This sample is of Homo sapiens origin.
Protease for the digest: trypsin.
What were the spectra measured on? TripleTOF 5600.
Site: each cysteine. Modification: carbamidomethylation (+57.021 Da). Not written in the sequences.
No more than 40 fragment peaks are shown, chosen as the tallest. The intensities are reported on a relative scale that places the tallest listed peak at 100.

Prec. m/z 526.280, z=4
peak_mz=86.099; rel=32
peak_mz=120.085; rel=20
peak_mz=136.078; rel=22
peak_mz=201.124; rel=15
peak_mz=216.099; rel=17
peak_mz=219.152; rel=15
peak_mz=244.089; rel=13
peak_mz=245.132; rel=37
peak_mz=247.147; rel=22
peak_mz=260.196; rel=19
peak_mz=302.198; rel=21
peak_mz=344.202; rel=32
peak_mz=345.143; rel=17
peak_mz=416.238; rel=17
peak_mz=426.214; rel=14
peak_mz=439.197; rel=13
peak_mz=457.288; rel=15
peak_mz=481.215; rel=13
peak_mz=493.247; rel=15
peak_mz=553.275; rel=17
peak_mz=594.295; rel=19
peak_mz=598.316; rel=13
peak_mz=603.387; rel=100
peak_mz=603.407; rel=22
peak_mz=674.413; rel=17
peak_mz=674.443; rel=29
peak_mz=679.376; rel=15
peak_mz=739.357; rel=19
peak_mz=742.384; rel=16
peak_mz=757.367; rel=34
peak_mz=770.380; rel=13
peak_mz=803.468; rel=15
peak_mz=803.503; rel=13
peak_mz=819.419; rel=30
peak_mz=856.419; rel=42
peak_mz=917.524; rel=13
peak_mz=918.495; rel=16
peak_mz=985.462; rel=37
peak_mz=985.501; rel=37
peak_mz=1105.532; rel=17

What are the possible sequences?
NQHTLYVEVTNEAPFVLK
Confidence: 0.99
Also possible: n/a

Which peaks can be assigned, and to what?
ion	m/z
y2	260.196
y5	603.387
y5^2	302.198
y6	674.413
y7	803.468
y8	917.524
b4	481.215
b5	594.295
b6	757.367
b7	856.419
b8	985.462
b8^2	493.247
b6-H2O	739.357
internal VT	201.124
internal TN	216.099
internal TNE	345.143
imm(L/I)	86.099
imm(Y)	136.078

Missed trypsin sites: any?
None were missed.

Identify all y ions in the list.
y2, y5, y6, y7 and y8.